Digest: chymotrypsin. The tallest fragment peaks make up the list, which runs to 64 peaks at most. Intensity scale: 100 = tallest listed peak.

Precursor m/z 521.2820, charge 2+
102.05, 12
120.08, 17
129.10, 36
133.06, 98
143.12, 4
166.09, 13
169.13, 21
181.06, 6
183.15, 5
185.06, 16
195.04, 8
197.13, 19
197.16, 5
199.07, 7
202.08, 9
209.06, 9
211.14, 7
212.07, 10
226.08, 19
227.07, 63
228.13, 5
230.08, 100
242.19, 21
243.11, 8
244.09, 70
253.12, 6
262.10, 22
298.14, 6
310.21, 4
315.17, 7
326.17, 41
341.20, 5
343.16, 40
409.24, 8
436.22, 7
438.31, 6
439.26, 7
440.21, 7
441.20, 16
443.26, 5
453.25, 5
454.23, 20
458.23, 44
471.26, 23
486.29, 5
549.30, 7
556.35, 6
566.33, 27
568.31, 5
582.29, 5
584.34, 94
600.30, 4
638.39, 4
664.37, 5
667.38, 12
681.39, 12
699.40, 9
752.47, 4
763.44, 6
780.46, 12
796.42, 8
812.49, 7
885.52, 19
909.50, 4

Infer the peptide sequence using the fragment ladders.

Charge 2+ and m/z 521.2820 put the neutral mass of the precursor at 1040.549 Da.

y series, C-terminal end first, starting from the mass of water plus a proton (19.018):
y1 133.06: +114.04 = N
y2 262.10: +129.04 = E
y4 458.23: +196.13 = possibly P + V
y6 699.40: +241.17 = possibly K + L/I
y7 812.49: +113.09 = L/I
From the last y ion to the whole peptide (MH+): 229.07 = possibly D + N

b series (read from the N-terminus; start 1.007, a proton):
b2 230.08: +229.07 = possibly D + N
b3 343.16: +113.08 = L/I
b4 471.26: +128.10 = K
b5 584.34: +113.08 = L/I
b6 681.39: +97.05 = P
b7 780.46: +99.07 = V
b8 909.50: +129.04 = E
Gap from the last b ion to MH+ - H2O: 114.05 = N

Putting the steps together: <229.07>LKLPVEN. This is not a full sequence. L = Leu or Ile.

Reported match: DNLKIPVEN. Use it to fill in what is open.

The gap of 229.07 is DN, calculated 229.070.
Total: 1040.550 Da calculated, 1040.549 Da from the precursor.

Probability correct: 99%
Peak annotations: 102.05 Imm-E, 133.06 y1, 169.13 internal PV-CO, 183.15 internal IP-CO, 197.13 internal PV, 202.08 a2, 211.14 internal IP, 212.07 b2-H2O, 228.13 internal NL, 230.08 b2, 242.19 internal LK, 244.09 y2-H2O, 262.10 y2, 310.21 internal IPV, 315.17 a3, 326.17 internal PVE, 341.20 b6++, 343.16 b3, 438.31 internal KIPV, 439.26 internal IPVE, 440.21 y4-H2O, 441.20 y4-NH3, 443.26 a4, 453.25 b4-H2O, 454.23 b4-NH3, 458.23 y4, 471.26 b4, 556.35 a5, 566.33 b5-H2O, 584.34 b5, 664.37 b6-NH3, 681.39 b6, 699.40 y6, 752.47 a7, 763.44 b7-NH3, 780.46 b7, 812.49 y7, 909.50 b8